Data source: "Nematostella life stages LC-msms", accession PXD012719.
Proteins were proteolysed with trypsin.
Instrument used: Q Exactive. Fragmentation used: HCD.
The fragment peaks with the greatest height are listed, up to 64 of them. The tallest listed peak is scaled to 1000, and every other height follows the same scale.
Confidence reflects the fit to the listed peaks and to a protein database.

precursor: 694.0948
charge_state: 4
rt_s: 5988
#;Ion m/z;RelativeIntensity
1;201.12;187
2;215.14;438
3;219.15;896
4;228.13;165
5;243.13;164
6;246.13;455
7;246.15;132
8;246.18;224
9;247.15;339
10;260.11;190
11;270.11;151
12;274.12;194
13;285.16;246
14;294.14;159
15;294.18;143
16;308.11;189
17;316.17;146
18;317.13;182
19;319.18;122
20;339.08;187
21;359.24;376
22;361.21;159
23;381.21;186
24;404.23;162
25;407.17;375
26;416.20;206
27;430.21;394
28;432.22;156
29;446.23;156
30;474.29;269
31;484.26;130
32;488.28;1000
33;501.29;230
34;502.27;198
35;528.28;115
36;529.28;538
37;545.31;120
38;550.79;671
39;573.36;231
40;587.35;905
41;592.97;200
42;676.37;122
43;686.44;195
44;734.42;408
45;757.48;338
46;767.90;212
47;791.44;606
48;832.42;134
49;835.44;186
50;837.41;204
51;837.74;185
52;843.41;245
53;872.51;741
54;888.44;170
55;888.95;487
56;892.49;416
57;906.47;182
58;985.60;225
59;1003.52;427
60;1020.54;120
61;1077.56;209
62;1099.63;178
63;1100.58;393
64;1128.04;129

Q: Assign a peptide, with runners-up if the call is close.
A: VFC(cam)ITDDKMDKTLEGQTGFVEIAR
Assignment confidence: secure
Competing matches: n/a

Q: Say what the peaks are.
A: 215.14 [int IT], 219.15 [a2], 243.13 [int LE], 246.13 [int C(cam)I-CO], 246.15 [y2], 247.15 [b2], 274.12 [int C(cam)I], 294.18 [y5²⁺], 308.11 [int FC(cam)], 359.24 [y3], 407.17 [b3], 488.28 [y4], 502.27 [y9-NH3²⁺], 587.35 [y5], 734.42 [y6], 791.44 [y7], 843.41 [b22³⁺], 888.95 [y16-H2O²⁺], 892.49 [y8], 1003.52 [y9-NH3], 1020.54 [y9], 1077.56 [y10]